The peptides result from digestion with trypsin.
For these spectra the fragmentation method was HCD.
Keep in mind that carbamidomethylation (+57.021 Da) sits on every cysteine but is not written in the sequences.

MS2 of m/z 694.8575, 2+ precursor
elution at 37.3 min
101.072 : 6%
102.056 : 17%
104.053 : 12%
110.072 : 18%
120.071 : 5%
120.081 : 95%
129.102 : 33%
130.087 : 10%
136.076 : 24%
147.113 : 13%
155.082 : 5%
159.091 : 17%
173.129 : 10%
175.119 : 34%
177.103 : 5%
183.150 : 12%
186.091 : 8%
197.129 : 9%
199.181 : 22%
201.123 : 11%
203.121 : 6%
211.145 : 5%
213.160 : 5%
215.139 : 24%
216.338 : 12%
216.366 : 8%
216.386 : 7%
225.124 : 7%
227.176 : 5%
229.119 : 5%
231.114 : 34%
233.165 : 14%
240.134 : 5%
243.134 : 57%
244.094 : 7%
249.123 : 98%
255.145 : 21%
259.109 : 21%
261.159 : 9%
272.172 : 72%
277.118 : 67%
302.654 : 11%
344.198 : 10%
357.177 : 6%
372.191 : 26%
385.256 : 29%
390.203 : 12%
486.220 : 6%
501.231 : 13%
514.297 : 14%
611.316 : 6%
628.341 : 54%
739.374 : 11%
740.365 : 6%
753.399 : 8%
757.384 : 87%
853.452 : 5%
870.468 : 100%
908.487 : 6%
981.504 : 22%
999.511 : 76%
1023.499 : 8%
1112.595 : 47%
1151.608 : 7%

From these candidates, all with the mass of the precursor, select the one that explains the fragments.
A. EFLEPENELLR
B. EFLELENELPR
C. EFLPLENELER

Option B: EFLELENELPR. b and y ions matched in the spectrum: 6 for A, 11 for B and 5 for C.

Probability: 0.99
Peaks accounted for:
- 870.468: y7+
- 249.123: a2+
- 120.081: imm(F)
- 757.384: y6+
- 999.511: y8+
- 272.172: y2+
- 277.118: b2+
- 243.134: int(LE)
- 628.341: y5+
- 1112.595: y9+
- 175.119: y1+
- 385.256: y3+
- 372.191: b3-H2O+
- 215.139: int(LE-CO)
- 981.504: y8-H2O+
- 259.109: b2-H2O+
- 255.145: y2-NH3+
- 102.056: a1+
- 233.165: int(FL-CO)
- 514.297: y4+
- 501.231: b4-H2O+
- 390.203: b3+
- 183.150: int(LP-CO)
- 739.374: y6-H2O+
- 261.159: int(FL)
- 225.124: int(LE-H2O)
- 244.094: int(EN)
- 357.177: int(LEN)
- 486.220: int(ELEN)
- 611.316: y5-NH3+
- 740.365: y6-NH3+
- 211.145: int(LP)